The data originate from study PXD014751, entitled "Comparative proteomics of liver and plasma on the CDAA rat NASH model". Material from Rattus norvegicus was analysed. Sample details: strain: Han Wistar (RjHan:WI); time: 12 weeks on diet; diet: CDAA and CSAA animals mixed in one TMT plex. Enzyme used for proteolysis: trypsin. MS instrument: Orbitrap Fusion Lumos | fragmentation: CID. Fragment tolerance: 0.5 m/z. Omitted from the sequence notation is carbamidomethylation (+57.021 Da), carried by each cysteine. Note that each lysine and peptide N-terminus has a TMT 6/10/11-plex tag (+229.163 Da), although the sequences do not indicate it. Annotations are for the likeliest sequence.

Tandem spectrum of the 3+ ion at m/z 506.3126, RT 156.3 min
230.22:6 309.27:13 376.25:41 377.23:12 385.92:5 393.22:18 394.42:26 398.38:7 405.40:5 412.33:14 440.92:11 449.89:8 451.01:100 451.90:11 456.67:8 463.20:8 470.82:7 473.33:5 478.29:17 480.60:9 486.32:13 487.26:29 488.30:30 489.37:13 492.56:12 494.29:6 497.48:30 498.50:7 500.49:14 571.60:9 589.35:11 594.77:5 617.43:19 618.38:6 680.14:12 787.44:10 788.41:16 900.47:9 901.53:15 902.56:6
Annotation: 376.25 [y1 +K] | 617.43 [y3 +LQ] | 309.27 [y3++] | 787.44 [b5] | 394.42 [b5++] | 900.47 [b6 +I] | 451.01 [b6++] | 486.32 [y2-H2O] | 500.49 [precursor-H2O+++] | 377.23 [y1 iso1] | 618.38 [y3 iso1]
First choice: QMVQAILQK (confidence 98%)
PTMs: only the fixed ones
Molecular formula: C62[13C]8H123N15[15N]2O17S
Share of listed intensity explained: 44%
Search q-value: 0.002
Protein match: Carboxylic ester hydrolase (Ces2h, Q32Q55)
Protein positions: 365-373
Species: Rattus norvegicus
Neutral mass: 1515.916 Da
Stretches of unproven order: Q1-A5, L7-Q8